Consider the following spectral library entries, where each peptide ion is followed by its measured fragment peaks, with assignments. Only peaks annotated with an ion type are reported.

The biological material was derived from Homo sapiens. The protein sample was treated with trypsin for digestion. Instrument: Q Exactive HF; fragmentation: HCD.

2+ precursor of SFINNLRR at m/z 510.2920
mz:112.087, intensity:9, annotation:immonium R-NH3
mz:120.081, intensity:11, annotation:immonium F
mz:157.107, intensity:2, annotation:y1-H2O
mz:158.092, intensity:2, annotation:y1-NH3
mz:175.119, intensity:56, annotation:y1
mz:207.113, intensity:100, annotation:a2
mz:228.134, intensity:4, annotation:int IN
mz:229.093, intensity:2, annotation:int NN
mz:235.108, intensity:48, annotation:b2
mz:271.166, intensity:3, annotation:y4-NH3^2
mz:279.677, intensity:3, annotation:y4^2
mz:314.193, intensity:4, annotation:y2-NH3
mz:331.218, intensity:3, annotation:y2
mz:336.698, intensity:6, annotation:y5^2
mz:348.192, intensity:6, annotation:b3
mz:384.729, intensity:7, annotation:y6-NH3^2
mz:393.242, intensity:21, annotation:y6^2
mz:427.278, intensity:5, annotation:y3-NH3
mz:444.305, intensity:3, annotation:y3
mz:458.262, intensity:3, annotation:y7-NH3^2
mz:462.240, intensity:3, annotation:b4
mz:466.775, intensity:10, annotation:y7^2
mz:501.288, intensity:10, annotation:precursor-H2O^2
mz:501.781, intensity:28, annotation:precursor-NH3^2
mz:541.322, intensity:15, annotation:y4-NH3
mz:558.344, intensity:3, annotation:y4
mz:576.284, intensity:2, annotation:b5
mz:655.363, intensity:65, annotation:y5-NH3
mz:672.385, intensity:16, annotation:y5
mz:689.368, intensity:2, annotation:b6
mz:768.446, intensity:52, annotation:y6-NH3
mz:785.471, intensity:10, annotation:y6
mz:817.467, intensity:6, annotation:a7
mz:845.461, intensity:24, annotation:b7
Confidence: 99%